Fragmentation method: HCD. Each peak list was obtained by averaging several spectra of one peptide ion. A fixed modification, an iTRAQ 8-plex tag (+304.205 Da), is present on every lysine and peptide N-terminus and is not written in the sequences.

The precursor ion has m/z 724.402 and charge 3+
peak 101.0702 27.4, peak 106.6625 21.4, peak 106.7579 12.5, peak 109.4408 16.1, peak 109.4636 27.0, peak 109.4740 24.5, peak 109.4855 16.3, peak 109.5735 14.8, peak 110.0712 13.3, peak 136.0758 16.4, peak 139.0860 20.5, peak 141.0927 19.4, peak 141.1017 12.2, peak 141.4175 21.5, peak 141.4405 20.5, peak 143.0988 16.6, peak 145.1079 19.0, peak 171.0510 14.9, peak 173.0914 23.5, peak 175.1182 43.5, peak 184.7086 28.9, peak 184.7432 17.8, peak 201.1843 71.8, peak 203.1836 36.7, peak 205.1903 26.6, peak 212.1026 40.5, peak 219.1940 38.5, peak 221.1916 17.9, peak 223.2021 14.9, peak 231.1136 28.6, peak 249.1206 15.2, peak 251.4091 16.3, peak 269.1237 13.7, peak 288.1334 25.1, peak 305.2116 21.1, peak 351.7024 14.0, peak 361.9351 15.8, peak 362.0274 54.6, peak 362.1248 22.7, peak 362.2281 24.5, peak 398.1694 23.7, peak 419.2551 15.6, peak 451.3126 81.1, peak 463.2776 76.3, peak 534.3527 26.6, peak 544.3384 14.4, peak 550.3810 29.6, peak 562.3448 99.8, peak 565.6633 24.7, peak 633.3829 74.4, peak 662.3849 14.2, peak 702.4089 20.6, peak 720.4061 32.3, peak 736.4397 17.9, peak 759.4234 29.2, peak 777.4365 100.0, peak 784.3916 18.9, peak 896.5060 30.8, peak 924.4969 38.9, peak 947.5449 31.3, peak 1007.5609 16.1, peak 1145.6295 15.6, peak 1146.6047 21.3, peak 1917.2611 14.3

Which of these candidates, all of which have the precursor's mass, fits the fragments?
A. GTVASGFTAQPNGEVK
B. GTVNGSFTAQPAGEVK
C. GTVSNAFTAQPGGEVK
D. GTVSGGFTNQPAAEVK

Choice A, GTVASGFTAQPNGEVK. Number of matched b and y ions: 12 for A, 6 for B, 6 for C and 5 for D.

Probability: 99%
Annotation: 451.3126 is y(1), 550.3810 is y(2), 736.4397 is y(4), 947.5449 is y(6), 1146.6047 is y(8), 362.2281 is b(1), 463.2776 is b(2), 562.3448 is b(3), 633.3829 is b(4), 720.4061 is b(5), 777.4365 is b(6), 924.4969 is b(7), 662.3849 is y(3)-NH3, 544.3384 is b(3)-H2O, 702.4089 is b(5)-H2O, 759.4234 is b(6)-H2O, 534.3527 is a(3), 896.5060 is a(7), 173.0914 is int TA, 212.1026 is int PN, 231.1136 is int FT-H2O, 249.1206 is int FT, 269.1237 is int PNG, 101.0702 is immonium Q, 305.2116 is cleaved tag